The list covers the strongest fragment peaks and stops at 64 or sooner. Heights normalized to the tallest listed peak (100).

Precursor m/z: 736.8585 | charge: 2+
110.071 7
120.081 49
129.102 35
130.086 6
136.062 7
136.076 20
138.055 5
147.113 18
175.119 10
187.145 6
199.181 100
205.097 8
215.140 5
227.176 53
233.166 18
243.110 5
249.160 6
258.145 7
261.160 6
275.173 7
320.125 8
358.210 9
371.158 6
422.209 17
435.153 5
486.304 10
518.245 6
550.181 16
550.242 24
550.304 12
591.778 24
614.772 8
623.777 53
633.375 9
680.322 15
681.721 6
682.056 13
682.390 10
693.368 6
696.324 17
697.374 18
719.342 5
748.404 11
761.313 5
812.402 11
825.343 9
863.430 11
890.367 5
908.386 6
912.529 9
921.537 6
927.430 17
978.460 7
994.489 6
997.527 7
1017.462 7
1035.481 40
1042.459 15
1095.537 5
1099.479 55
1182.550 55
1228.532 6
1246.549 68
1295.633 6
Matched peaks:
mz,ion
120.081,immonium F
129.102,y1-H2O
130.086,y1-NH3
147.113,y1
199.181,a2
205.097,int. FG
227.176,b2
233.166,int. LF-CO
258.145,y2-NH3
261.160,int. LF
275.173,y2
320.125,int. FGD
358.210,y3-CH4SO
422.209,y3
435.153,int. FGDD
486.304,y4-CH4SO
518.245,y9-CH4SO^2
550.242,y9^2
550.304,y4
591.778,y10-CH4SO^2
614.772,y10-H2O^2
623.777,y10^2
633.375,y5-CH4SO
680.322,y11^2
697.374,y5
748.404,y6-CH4SO
812.402,y6
863.430,y7-CH4SO
927.430,y7
978.460,y8-CH4SO
1035.481,y9-CH4SO
1042.459,y8
1099.479,y9
1182.550,y10-CH4SO
1228.532,y10-H2O
1246.549,y10
1295.633,y11-CH4SO
Proposed sequence: ILFGDDDFKM(ox)QK (99%)
PTMs: oxidation on M10
Chemical formula: C66H101N15O21S
Theoretical neutral mass: 1471.7017 Da
Intensity explained: 79%
Bond coverage: 11 of 11
Order not shown by the fragments: none

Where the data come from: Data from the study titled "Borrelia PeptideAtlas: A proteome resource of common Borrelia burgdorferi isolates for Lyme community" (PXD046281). The material is from Borreliella burgdorferi. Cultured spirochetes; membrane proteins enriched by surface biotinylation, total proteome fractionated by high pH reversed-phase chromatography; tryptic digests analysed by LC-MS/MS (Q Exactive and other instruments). Sample conditions: run type: fraction series; strain: B31-5A4; extract: total proteome, high pH reversed-phase fractionation; fraction: fraction 2.